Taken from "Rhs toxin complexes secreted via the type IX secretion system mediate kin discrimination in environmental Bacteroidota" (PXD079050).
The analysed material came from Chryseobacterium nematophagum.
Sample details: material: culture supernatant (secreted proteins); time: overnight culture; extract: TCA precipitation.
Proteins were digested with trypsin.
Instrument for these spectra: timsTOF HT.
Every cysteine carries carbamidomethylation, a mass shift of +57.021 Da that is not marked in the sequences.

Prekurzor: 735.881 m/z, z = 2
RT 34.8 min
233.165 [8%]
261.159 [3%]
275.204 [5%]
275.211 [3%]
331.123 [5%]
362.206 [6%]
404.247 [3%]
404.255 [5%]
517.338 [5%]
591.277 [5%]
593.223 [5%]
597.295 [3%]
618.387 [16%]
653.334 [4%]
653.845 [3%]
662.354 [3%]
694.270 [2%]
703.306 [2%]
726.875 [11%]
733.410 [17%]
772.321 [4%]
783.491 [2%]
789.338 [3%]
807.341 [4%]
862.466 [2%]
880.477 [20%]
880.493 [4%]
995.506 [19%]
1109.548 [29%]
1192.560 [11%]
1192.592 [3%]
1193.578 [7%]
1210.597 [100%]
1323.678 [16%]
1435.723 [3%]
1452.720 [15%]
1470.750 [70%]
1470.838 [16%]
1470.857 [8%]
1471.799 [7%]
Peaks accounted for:
* 233.165 = a2
* 261.159 = b2
* 275.211 = y2
* 331.123 = internal-TND
* 362.206 = b3
* 404.247 = y3
* 517.338 = y4
* 591.277 = b5
* 597.295 = y10-NH3 2+
* 618.387 = y5
* 653.334 = y11-H2O 2+
* 662.354 = y11 2+
* 726.875 = parent-H2O 2+
* 733.410 = y6
* 862.466 = y7-H2O
* 880.477 = y7
* 995.506 = y8
* 1109.548 = y9
* 1192.592 = y10-H2O
* 1193.578 = y10-NH3
* 1210.597 = y10
* 1323.678 = y11
* 1470.750 = parent
Assignment: FITNDFDTIEKK
Posterior probability: 99%
Other contenders: none in contention
Molecular formula: C67H103N15O22 | Monoisotopic mass: 1469.7402 Da | Matched intensity: 78% | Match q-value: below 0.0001 | Protein match: Arginine--tRNA ligase (argS, A0A3M7TKI0) | Position in protein: 97-108 | Protein's organism: Chryseobacterium nematophagum | Order not fixed by the main ion series: none